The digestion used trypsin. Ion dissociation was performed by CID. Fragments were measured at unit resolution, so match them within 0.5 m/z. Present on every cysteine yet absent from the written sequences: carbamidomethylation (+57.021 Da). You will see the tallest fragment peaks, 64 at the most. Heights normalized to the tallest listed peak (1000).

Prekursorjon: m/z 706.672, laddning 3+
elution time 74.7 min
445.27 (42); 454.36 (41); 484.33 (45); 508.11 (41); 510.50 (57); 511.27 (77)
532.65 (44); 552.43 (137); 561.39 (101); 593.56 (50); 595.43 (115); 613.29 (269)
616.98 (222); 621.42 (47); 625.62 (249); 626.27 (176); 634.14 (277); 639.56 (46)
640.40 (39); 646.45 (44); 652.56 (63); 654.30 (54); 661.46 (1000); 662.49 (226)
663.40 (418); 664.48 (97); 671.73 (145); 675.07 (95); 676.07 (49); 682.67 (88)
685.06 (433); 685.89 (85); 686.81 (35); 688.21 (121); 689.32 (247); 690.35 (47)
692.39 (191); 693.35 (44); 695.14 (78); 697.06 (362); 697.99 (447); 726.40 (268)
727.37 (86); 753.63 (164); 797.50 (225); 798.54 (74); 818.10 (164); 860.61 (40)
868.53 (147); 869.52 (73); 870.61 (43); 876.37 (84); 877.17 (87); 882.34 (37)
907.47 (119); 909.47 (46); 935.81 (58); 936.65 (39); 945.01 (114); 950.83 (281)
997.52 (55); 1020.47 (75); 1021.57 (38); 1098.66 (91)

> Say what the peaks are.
[(484.33, "y4"), (613.29, "y5 +E"), (726.40, "y6 +I"), (797.50, "y7 +A"), (868.53, "y8 +A"), (997.52, "y9 +E"), (1098.66, "y10 +T"), (876.37, "y16++"), (945.01, "y17++ +H"), (692.39, "b5"), (907.47, "b7 +SQ"), (454.36, "b7++"), (1020.47, "b8 +I"), (561.39, "b9++ +T"), (661.46, "b11++ +EA"), (697.06, "b12++ +A"), (753.63, "b13++ +I"), (818.10, "b14++ +E"), (950.83, "b16++ +QH"), (552.43, "b9-H2O++"), (616.98, "b10-H2O++"), (693.35, "b5 iso1"), (727.37, "y6 iso1"), (798.54, "y7 iso1"), (869.52, "y8 iso1"), (1021.57, "b8 iso1")]

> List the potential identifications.
1. [Carbamyl]-WHTSHSQITEAAIEQHLS	probable

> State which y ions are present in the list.
y4, y5, y6, y7, y8, y9, y10, y16 and y17.

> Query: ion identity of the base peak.
At m/z 661.46: b11++, corresponding to the first 11 residues (WHTSHSQITEA), charge 2+.